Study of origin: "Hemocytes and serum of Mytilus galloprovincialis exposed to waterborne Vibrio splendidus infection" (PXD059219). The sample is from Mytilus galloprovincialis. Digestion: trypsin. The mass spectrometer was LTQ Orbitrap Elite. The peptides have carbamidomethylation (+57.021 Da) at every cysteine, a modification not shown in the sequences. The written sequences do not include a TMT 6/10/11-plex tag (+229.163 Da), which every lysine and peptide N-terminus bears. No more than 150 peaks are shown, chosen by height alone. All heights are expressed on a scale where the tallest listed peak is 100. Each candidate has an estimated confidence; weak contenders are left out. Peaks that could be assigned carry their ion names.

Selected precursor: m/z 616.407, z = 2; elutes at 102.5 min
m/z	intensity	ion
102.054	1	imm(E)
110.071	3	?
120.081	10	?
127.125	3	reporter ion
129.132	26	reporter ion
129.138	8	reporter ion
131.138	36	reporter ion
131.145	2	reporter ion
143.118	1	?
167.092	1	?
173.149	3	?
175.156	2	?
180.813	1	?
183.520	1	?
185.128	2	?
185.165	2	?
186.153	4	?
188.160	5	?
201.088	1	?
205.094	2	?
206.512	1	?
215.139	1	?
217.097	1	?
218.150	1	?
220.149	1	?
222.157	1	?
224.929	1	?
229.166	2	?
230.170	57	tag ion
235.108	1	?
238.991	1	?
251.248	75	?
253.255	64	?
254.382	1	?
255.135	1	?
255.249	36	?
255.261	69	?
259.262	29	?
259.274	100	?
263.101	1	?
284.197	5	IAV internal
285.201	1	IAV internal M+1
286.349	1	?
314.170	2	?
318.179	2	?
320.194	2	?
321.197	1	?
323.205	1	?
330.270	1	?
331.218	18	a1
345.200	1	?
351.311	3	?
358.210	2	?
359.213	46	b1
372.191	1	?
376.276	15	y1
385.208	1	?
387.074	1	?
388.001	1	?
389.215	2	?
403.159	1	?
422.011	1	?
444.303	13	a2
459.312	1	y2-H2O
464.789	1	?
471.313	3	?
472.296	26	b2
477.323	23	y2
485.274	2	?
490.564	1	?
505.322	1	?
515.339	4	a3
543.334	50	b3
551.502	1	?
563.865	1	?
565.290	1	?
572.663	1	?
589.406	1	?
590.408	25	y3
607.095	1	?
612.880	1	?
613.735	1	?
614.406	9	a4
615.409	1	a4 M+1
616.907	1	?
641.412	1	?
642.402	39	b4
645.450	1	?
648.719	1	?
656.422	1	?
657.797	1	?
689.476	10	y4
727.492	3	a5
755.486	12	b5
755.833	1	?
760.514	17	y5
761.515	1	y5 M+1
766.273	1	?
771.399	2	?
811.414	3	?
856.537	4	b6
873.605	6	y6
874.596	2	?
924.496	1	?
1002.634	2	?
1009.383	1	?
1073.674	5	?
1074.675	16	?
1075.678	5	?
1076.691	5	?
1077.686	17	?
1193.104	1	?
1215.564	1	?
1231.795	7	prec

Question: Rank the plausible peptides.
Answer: EIAVITK
Confidence: near certain, 99%

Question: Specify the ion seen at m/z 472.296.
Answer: m/z 472.296 is identified as b2, representing the first 2 residues (EI), charge 1+.

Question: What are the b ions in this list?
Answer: b1, b2, b3, b4, b5 and b6.

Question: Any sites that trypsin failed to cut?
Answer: It has none.